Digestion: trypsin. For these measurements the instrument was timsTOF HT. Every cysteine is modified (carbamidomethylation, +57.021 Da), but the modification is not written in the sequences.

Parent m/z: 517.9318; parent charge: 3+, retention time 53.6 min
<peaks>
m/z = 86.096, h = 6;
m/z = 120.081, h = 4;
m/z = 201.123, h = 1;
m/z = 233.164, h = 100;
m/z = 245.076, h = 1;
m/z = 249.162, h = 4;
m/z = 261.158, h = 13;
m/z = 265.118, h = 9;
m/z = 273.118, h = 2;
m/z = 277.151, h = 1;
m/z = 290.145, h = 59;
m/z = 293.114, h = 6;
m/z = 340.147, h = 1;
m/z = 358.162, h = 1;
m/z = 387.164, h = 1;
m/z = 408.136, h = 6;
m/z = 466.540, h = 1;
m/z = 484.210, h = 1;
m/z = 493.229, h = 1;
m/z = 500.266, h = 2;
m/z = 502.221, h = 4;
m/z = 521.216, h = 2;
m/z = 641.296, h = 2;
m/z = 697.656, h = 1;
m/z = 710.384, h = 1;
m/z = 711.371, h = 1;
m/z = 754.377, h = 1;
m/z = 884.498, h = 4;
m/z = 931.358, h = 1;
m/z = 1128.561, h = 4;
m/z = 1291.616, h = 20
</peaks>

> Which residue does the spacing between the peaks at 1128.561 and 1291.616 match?
The two peaks differ by 163.055; this matches tyrosine (Y), residue mass 163.063.

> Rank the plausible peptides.
FIYEDLIRPDDR (prob. 99%)

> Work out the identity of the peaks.
233.164 a2, 290.145 y2, 1291.616 y10, 261.158 b2, 265.118 internal YE-CO, 293.114 internal YE, 86.096 imm. L/I, 408.136 internal YED, 884.498 y7, 120.081 imm. F, 1128.561 y9, 502.221 y4, 641.296 y5-NH3, 273.118 y2-NH3, 500.266 y8++, 358.162 internal EDL, 245.076 internal ED, 340.147 internal EDL-H2O, 754.377 y6-NH3, 484.210 y4-H2O, 387.164 y3-H2O